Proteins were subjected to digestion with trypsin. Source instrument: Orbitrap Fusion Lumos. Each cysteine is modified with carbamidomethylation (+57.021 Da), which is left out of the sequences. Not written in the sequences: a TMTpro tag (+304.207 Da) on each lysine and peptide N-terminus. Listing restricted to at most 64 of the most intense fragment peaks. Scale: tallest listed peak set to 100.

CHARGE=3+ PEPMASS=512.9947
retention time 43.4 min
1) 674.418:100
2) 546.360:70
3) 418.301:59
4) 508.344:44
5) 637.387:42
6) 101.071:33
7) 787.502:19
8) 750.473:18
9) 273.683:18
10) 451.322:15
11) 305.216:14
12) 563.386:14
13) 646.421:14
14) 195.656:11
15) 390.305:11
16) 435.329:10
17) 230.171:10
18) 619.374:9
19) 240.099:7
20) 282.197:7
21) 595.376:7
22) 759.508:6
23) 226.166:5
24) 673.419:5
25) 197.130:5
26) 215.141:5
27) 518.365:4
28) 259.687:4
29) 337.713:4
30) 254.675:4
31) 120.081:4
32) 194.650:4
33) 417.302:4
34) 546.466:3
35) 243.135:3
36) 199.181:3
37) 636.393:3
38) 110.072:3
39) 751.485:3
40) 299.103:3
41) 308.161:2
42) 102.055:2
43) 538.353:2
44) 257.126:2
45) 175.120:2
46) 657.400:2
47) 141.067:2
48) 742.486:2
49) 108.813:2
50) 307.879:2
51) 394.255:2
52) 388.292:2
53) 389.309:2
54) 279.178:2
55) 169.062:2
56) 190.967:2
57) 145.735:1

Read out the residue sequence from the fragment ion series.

The uncharged mass of the precursor at m/z 512.9947 (3+) is 1535.962 Da.

y ions in order from the C-terminus, measured from water plus a proton (19.018):
y1 451.322: +432.304 = K(+304.21)
y2 508.344: +57.022 = G
y3 637.387: +129.043 = E
y4 750.473: +113.086 = L/I
The last y ion falls 786.50 short of MH+, which corresponds to a gap (residues unknown)

b fragments, read from the N-terminus, starting with one proton (1.007):
b1 418.301: +417.294 = L/I with the terminal +304.21
b2 546.360: +128.059 = Q
b3 674.418: +128.058 = Q
b4 787.502: +113.084 = L/I

Match: IQQIIEGK, calculated mass 1535.953 Da. Caveat: nothing in these steps tells L from I.

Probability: 0.99
Fragment matches: 451.32 = y1, 226.17 = y1^2, 508.34 = y2, 254.68 = y2^2, 637.39 = y3, 750.47 = y4, 418.30 = b1, 546.36 = b2, 674.42 = b3, 787.50 = b4, 619.37 = y3-H2O, 390.31 = a1, 518.37 = a2, 646.42 = a3, 759.51 = a4, 215.14 = internal IE-CO, 243.14 = internal IE, 257.13 = internal QQ, 101.07 = Imm-Q, 102.06 = Imm-E, 305.22 = whole tag